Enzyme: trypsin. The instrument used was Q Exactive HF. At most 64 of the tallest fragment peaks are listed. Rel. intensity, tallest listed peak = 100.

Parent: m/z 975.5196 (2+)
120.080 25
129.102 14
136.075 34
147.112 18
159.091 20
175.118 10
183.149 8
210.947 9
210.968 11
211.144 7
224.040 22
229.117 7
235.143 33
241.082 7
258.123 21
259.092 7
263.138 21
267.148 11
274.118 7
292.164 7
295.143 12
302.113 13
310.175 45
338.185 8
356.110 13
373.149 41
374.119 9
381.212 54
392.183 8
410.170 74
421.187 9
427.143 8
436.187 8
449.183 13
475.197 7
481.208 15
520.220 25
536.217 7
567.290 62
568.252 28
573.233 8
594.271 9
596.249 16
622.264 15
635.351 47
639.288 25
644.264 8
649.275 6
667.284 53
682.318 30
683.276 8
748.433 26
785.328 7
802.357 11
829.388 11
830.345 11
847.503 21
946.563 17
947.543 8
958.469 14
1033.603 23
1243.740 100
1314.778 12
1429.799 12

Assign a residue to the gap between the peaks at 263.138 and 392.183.
Observed 129.045, residue mass 129.043, matched to glutamate (E).

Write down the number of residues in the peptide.
Peptide length = 17 residues.

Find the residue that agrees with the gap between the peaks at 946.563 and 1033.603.
The observed gap, 87.040, agrees with the residue mass of serine (S), 87.032.

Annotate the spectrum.
175.118 [y1] | 338.185 [y2] | 635.351 [y5] | 748.433 [y6] | 847.503 [y7] | 946.563 [y8] | 1033.603 [y9] | 1243.740 [y11] | 1314.778 [y12] | 1429.799 [y13] | 263.138 [b2] | 392.183 [b3] | 235.143 [a2] | 356.110 [internal EED-H2O] | 374.119 [internal EED] | 136.075 [immonium Y]

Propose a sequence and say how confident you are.
YVEEDAPLSVVLPTVYR
P(correct): 0.90